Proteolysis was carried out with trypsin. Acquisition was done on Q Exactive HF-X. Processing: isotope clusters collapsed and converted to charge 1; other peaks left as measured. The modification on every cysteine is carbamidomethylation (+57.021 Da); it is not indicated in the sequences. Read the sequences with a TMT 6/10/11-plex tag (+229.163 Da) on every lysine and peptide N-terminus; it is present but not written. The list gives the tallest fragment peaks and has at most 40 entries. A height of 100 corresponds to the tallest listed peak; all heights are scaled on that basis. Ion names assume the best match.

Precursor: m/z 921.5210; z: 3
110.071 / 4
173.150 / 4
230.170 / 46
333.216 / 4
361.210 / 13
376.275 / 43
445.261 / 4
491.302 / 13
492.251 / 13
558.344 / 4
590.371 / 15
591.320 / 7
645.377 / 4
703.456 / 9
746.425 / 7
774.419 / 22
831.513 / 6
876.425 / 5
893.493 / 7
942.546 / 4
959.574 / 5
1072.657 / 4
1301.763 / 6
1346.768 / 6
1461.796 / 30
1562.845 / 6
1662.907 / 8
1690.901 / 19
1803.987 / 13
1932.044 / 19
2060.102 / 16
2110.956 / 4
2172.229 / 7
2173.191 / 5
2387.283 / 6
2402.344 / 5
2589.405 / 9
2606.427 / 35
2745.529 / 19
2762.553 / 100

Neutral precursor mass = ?
Subtract 1.00728 from the m/z and multiply the result by 3: 2761.541 Da.

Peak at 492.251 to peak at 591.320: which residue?
The interval measures 99.069 and matches valine (V), residue mass 99.068.

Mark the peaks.
376.275 y_1; 491.302 y_2; 590.371 y_3; 703.456 y_4; 831.513 y_5; 959.574 y_6; 1072.657 y_7; 1301.763 y_9; 2172.229 y_15; 2402.344 y_17; 361.210 b_1; 492.251 b_2; 591.320 b_3; 876.425 b_6; 1346.768 b_8; 1461.796 b_9; 1562.845 b_10; 1690.901 b_11; 1803.987 b_12; 1932.044 b_13; 2060.102 b_14; 2173.191 b_15; 2387.283 b_17; 942.546 y_6-NH3; 893.493 b_12-H2O++; 333.216 a_1; 1662.907 a_11; 2762.553 p; 230.170 intact tag

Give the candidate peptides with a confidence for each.
#1 MMVGNNLKDTQLQQIVDK (99%)

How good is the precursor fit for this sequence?
-1.0 ppm, based on a calculated m/z of 921.5219.

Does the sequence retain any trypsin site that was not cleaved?
1 in total, after K8.

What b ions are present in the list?
b1, b2, b3, b6, b8, b9, b10, b11, b12, b13, b14, b15 and b17.